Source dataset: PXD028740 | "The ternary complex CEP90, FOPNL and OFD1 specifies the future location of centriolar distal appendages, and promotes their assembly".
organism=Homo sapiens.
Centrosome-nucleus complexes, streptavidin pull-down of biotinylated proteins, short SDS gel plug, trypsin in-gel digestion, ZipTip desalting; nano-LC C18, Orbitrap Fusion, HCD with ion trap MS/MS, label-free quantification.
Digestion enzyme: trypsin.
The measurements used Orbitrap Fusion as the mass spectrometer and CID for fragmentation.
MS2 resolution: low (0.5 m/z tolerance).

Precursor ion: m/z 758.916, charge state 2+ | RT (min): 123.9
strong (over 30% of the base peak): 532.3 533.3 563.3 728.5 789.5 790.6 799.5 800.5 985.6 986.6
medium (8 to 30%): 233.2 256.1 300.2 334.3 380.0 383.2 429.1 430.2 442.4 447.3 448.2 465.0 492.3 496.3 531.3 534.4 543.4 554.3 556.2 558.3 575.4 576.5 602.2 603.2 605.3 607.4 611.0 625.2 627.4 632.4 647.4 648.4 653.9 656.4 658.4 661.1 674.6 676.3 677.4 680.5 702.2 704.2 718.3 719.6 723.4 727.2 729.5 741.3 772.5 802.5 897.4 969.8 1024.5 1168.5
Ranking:
  ILDSFAAAPVPTTTL [0.99]
Calculated mass: 1515.8185 Da
Matched intensity: 30%
From protein: Protein SON (SON, P18583)
Protein positions: 241-255
Protein's organism: Homo sapiens
Precursor neutral mass: 1515.817 Da
Peptide ends: one end was not made by the enzyme
Stretches of unproven order: I1-F5, P9-V10, P11-T12, T14-L15
Explained peaks: y5+ = 532.3; b10+ = 985.6; y7+ = 728.5; y8+ = 799.5; b8+ = 789.5; b7+ = 718.3; b5+ = 576.5; y7+ M+1 = 729.5; b6+ = 647.4; y2+ = 233.2; y3+ = 334.3; b5-H2O+ = 558.3